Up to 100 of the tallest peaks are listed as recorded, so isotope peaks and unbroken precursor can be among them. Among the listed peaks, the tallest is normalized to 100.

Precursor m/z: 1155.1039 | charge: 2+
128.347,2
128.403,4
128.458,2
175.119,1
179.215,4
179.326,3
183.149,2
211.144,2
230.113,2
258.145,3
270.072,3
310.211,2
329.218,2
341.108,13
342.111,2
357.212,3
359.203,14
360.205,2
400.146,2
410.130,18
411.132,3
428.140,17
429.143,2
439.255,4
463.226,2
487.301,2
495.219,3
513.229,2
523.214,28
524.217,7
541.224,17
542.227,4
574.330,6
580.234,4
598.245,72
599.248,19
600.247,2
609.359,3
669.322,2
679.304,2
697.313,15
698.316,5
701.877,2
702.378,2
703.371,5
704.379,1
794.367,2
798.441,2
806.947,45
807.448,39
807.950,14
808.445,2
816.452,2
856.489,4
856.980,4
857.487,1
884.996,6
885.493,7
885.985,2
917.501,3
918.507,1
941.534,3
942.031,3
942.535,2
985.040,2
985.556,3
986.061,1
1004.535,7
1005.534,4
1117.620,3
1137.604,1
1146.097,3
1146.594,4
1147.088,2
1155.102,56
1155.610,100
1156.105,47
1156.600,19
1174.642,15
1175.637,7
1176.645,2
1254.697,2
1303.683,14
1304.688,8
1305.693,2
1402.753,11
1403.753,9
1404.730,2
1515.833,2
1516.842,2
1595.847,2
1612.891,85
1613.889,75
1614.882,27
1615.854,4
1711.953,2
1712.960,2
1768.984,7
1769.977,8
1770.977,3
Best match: DN(-17.03)GASLGVPIVEGLSTIESKPSR, 0.70 / none of these, 0.30
Identified fragments:
y1	175.119
y3	359.203
y4	487.301
y5	574.330
y6	703.371
y7	816.452
y8	917.501
y9	1004.535
y10	1117.620
y11	1174.642
y12	1303.683
y13	1402.753
y13++	701.877
y14	1515.833
y15	1612.891
y15++	806.947
y16	1711.953
y16++	856.489
y17	1768.984
y17++	884.996
y18++	941.534
b3	270.072
b4	341.108
b5	428.140
b6	541.224
b7	598.245
b8	697.313
b9	794.367
y7-H2O	798.441
b5-H2O	410.130
b6-H2O	523.214
b7-H2O	580.234
b8-H2O	679.304
a5	400.146
a6	513.229
a8	669.322
precursor-H2O++	1146.097
precursor++	1155.102
internal-PI-CO	183.149
internal-PI	211.144
internal-SLG	258.145
internal-VPI	310.211
internal-SLGV	357.212
internal-PIVE	439.255
internal-PIVEGL	609.359
b4 M+1	342.111
y3 M+1	360.205
b5-H2O M+1	411.132
b5 M+1	429.143
b6-H2O M+1	524.217
b6 M+1	542.227
b7 M+1	599.248
b7 M+2	600.247
b8 M+1	698.316
y13++ M+1	702.378
y6 M+1	704.379
y15++ M+1	807.448
y15++ M+2	807.950
y15++ M+3	808.445
y17++ M+1	885.493
y8 M+1	918.507
y18++ M+1	942.031
y18++ M+2	942.535
y9 M+1	1005.534
precursor-H2O++ M+1	1146.594
precursor-H2O++ M+2	1147.088
precursor++ M+1	1155.610
precursor++ M+2	1156.105
precursor++ M+3	1156.600
y11 M+1	1175.637
y11 M+2	1176.645
y12 M+1	1304.688
y12 M+2	1305.693
y13 M+1	1403.753
y14 M+1	1516.842
y15 M+1	1613.889
y15 M+2	1614.882
y16 M+1	1712.960
y17 M+1	1769.977
y17 M+2	1770.977

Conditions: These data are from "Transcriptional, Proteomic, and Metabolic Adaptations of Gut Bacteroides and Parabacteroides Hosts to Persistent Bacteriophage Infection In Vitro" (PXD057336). The proteins underwent trypsin digestion. Run on Orbitrap Exploris 480, fragmented with HCD.